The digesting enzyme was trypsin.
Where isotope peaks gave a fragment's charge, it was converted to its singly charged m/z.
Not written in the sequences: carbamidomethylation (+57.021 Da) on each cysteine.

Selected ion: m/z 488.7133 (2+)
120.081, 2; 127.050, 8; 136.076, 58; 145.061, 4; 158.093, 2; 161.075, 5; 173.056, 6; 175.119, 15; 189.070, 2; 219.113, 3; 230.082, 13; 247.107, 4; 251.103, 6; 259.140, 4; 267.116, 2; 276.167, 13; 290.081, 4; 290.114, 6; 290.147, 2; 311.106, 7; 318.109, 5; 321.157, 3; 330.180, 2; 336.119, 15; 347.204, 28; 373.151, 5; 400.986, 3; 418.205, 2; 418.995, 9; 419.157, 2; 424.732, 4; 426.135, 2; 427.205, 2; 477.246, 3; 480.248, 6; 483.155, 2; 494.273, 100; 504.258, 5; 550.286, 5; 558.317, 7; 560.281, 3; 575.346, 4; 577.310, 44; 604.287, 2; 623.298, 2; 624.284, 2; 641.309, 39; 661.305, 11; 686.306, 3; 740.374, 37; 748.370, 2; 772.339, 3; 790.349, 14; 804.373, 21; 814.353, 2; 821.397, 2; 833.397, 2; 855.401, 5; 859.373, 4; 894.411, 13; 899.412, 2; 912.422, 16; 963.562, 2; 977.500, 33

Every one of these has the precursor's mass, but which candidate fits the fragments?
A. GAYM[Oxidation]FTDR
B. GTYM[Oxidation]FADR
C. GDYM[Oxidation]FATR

(C)

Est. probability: 0.99
Fragment matches:
175.119  y1
276.167  y2
347.204  y3
494.273  y4
641.309  y5
321.157  y5^2+
804.373  y6
173.056  b2
336.119  b3
483.155  b4
158.093  y1-17
259.140  y2-17
330.180  y3-17
477.246  y4-17
577.310  y5-64
623.298  y5-18
624.284  y5-17
740.374  y6-64
855.401  y7-64
318.109  b3-18
419.157  b4-64
145.061  a2
219.113  int. FA
311.106  int. YM[Oxidation]
426.135  int. DYM[Oxidation]
120.081  immonium F
136.076  immonium Y